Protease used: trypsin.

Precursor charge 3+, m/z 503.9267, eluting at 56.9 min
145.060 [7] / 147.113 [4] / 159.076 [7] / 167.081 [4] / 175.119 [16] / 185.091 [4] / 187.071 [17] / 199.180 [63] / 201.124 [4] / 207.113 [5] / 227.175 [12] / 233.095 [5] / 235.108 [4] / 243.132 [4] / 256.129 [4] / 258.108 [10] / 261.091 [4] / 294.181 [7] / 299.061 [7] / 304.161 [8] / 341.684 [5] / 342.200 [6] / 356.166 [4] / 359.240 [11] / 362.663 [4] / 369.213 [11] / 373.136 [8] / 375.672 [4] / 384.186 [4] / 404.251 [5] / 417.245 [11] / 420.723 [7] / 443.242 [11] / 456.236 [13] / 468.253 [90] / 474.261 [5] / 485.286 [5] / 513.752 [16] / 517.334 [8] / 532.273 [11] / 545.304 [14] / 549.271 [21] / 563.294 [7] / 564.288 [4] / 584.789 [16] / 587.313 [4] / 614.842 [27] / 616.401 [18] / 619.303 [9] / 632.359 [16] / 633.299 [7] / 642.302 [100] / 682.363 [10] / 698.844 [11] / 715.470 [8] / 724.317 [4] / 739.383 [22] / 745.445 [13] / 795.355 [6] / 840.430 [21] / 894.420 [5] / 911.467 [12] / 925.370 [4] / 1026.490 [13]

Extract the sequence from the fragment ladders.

With a charge of 3+, the precursor at m/z 503.9267 amounts to 1508.758 Da as a neutral molecule.

y series, C-terminal residue first, counted from water plus a proton (19.018):
y1 175.119: +156.101 = R
y3 359.240: +184.121 = perhaps A + L/I (order unknown)
y? 545.304: +186.064 = perhaps W, or A + D, or E + G (order unknown)
y? 682.363: +137.059 = H
y? 739.383: +57.020 = G
y? 840.430: +101.047 = T
y? 911.467: +71.037 = A
y? 1026.490: +115.023 = D
Subtracting the last y ion from MH+: 483.28 = a stretch that the mass alone does not identify

b ions read from the N-terminal end; the starting point is a proton (1.007):
b2 227.175: +226.168 = possibly L/I + L/I
b3 342.200: +115.025 = D

Joining the ladders at b 342.200 and y 1026.490: 142.08 = possibly A + A

Putting the steps together: <226.168>D<142.08>DATGH<186.064><184.121>R. This is not a full sequence.

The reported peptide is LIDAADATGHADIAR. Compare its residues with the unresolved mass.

The gap of 226.168 is LI, calculated 226.168.
The gap of 142.08 is AA, calculated 142.074.
The gap of 186.064 is AD, calculated 186.064.
The gap of 184.121 is IA, calculated 184.121.
Calculated mass 1508.758 Da; observed 1508.758 Da.

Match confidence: 0.99
Ions assigned: 175.12 y1 | 359.24 y3 | 545.30 y5 | 682.36 y6 | 341.68 y6^2 | 739.38 y7 | 840.43 y8 | 420.72 y8^2 | 911.47 y9 | 456.24 y9^2 | 1026.49 y10 | 513.75 y10^2 | 549.27 y11^2 | 584.79 y12^2 | 642.30 y13^2 | 698.84 y14^2 | 227.18 b2 | 342.20 b3 | 633.30 y13-H2O^2 | 199.18 a2 | 159.08 TG internal | 187.07 DA internal | 258.11 DAA internal | 373.14 DAAD internal